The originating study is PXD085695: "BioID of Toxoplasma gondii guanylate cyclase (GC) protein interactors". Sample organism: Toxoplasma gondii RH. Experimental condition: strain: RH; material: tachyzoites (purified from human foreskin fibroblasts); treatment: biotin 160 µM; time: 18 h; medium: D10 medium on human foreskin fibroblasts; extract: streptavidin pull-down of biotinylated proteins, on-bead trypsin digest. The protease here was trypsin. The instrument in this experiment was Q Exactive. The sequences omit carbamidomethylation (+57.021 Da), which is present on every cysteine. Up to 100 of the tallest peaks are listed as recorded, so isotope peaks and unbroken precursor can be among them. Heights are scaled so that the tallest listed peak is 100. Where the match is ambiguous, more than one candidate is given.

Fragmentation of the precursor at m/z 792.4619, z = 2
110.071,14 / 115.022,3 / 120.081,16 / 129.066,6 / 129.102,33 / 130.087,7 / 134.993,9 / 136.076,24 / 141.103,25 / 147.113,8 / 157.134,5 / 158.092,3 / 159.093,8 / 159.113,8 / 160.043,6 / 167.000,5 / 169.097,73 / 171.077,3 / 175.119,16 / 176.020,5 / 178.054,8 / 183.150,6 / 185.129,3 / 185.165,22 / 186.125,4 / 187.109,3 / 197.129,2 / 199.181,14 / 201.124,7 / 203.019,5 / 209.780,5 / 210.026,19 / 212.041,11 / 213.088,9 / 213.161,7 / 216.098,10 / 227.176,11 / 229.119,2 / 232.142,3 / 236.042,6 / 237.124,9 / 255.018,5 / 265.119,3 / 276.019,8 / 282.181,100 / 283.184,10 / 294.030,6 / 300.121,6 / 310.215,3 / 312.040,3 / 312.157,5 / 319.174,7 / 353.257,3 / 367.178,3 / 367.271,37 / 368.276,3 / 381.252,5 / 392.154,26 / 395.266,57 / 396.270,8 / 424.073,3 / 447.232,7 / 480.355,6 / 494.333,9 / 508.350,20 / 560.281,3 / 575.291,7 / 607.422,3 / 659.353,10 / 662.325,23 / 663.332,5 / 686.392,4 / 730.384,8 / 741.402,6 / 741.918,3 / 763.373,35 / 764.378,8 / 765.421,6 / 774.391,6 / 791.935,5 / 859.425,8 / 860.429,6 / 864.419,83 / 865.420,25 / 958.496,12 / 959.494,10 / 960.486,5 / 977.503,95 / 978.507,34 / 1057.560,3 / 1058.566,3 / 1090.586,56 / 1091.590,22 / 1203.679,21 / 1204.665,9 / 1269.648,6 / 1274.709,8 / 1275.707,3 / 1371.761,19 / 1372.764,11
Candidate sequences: {"LVPALIITTSQQSGR": "99%"}
Formula: C69H122N20O22
Monoisotopic mass: 1582.9043 Da
Precursor mass error: +3.1 ppm
Share of listed intensity explained: 55%
From protein: Biotin-requiring enzyme domain-containing protein (TGVEG_269600, V5BMW8)
Protein positions: 642-656
Species: Toxoplasma gondii
Stretches of unproven order: L1-V2
Identified fragments:
y1-NH3: 158.092
y1: 175.119
a2: 185.165
b2: 213.161
y2: 232.142
int(PAL): 282.181
int(PAL) isotope: 283.184
b3: 310.215
y3: 319.174
a4: 353.257
b4: 381.252
int(PALI): 395.266
int(PALI) isotope: 396.270
y4: 447.232
b5: 494.333
int(PALII): 508.350
y5: 575.291
b6: 607.422
y6: 662.325
y6 isotope: 663.332
y13++: 686.392
y7: 763.373
y7 isotope: 764.378
y8: 864.419
y8 isotope: 865.420
y9: 977.503
y9 isotope: 978.507
y10: 1090.586
y10 isotope: 1091.590
y11: 1203.679
y12: 1274.709
y12 isotope: 1275.707
y13: 1371.761
y13 isotope: 1372.764